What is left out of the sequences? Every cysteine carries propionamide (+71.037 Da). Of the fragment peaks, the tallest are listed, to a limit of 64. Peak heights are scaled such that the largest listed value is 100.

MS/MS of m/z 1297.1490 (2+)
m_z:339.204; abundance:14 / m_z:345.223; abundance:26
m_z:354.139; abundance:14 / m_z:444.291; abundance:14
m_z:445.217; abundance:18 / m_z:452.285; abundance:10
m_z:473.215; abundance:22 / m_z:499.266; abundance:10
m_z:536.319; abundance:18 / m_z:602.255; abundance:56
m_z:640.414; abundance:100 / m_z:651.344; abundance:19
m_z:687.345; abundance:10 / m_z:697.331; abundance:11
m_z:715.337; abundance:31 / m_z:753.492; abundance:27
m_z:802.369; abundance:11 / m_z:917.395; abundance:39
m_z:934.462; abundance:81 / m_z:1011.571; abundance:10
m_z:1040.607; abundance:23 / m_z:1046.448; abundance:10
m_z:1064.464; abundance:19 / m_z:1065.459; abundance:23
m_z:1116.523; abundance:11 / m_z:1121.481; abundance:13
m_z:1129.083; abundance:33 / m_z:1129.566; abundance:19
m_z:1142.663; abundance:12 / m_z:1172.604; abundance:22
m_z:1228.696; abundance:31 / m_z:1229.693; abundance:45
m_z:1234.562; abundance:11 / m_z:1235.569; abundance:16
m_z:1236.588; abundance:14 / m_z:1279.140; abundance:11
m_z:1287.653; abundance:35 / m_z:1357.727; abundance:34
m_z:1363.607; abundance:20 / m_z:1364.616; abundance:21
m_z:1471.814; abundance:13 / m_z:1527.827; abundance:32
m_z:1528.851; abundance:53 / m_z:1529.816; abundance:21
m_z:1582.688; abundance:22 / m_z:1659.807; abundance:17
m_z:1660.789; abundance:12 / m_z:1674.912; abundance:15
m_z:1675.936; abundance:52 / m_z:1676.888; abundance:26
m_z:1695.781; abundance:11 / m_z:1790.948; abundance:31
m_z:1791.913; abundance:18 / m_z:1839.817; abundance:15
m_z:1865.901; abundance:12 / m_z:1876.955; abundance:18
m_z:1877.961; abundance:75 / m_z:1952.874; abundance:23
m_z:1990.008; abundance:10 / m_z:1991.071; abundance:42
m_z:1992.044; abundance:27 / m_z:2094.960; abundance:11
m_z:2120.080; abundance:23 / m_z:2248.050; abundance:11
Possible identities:
- FLTHTQGLLGTFNNDPADDFTLR (90%)
PTMs: none | Calculated mass: 2592.2609 Da | Intensity explained: 12% | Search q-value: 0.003 | Species: Bos taurus
Identified fragments:
m_z:339.204; abundance:14; ion:? / m_z:345.223; abundance:26; ion:?
m_z:354.139; abundance:14; ion:? / m_z:444.291; abundance:14; ion:?
m_z:445.217; abundance:18; ion:? / m_z:452.285; abundance:10; ion:?
m_z:473.215; abundance:22; ion:? / m_z:499.266; abundance:10; ion:b4
m_z:536.319; abundance:18; ion:y4 / m_z:602.255; abundance:56; ion:?
m_z:640.414; abundance:100; ion:? / m_z:651.344; abundance:19; ion:y5
m_z:687.345; abundance:10; ion:? / m_z:697.331; abundance:11; ion:?
m_z:715.337; abundance:31; ion:? / m_z:753.492; abundance:27; ion:?
m_z:802.369; abundance:11; ion:? / m_z:917.395; abundance:39; ion:?
m_z:934.462; abundance:81; ion:y8 / m_z:1011.571; abundance:10; ion:b9
m_z:1040.607; abundance:23; ion:? / m_z:1046.448; abundance:10; ion:?
m_z:1064.464; abundance:19; ion:? / m_z:1065.459; abundance:23; ion:?
m_z:1116.523; abundance:11; ion:y20²⁺ / m_z:1121.481; abundance:13; ion:?
m_z:1129.083; abundance:33; ion:? / m_z:1129.566; abundance:19; ion:?
m_z:1142.663; abundance:12; ion:? / m_z:1172.604; abundance:22; ion:?
m_z:1228.696; abundance:31; ion:? / m_z:1229.693; abundance:45; ion:?
m_z:1234.562; abundance:11; ion:? / m_z:1235.569; abundance:16; ion:?
m_z:1236.588; abundance:14; ion:? / m_z:1279.140; abundance:11; ion:?
m_z:1287.653; abundance:35; ion:? / m_z:1357.727; abundance:34; ion:?
m_z:1363.607; abundance:20; ion:? / m_z:1364.616; abundance:21; ion:?
m_z:1471.814; abundance:13; ion:? / m_z:1527.827; abundance:32; ion:?
m_z:1528.851; abundance:53; ion:? / m_z:1529.816; abundance:21; ion:?
m_z:1582.688; abundance:22; ion:? / m_z:1659.807; abundance:17; ion:b15
m_z:1660.789; abundance:12; ion:? / m_z:1674.912; abundance:15; ion:?
m_z:1675.936; abundance:52; ion:? / m_z:1676.888; abundance:26; ion:?
m_z:1695.781; abundance:11; ion:y15 / m_z:1790.948; abundance:31; ion:?
m_z:1791.913; abundance:18; ion:? / m_z:1839.817; abundance:15; ion:?
m_z:1865.901; abundance:12; ion:y17 / m_z:1876.955; abundance:18; ion:?
m_z:1877.961; abundance:75; ion:? / m_z:1952.874; abundance:23; ion:?
m_z:1990.008; abundance:10; ion:? / m_z:1991.071; abundance:42; ion:?
m_z:1992.044; abundance:27; ion:? / m_z:2094.960; abundance:11; ion:?
m_z:2120.080; abundance:23; ion:? / m_z:2248.050; abundance:11; ion:?

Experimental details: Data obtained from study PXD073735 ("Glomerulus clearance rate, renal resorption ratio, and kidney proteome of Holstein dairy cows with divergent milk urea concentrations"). The sample under study is from Bos taurus. Experimental condition: strain: German Holstein; material: kidney cortex and medulla; medium: total mixed ration, 15% crude protein. Proteins were proteolysed with trypsin. The spectra were recorded on Q Exactive HF.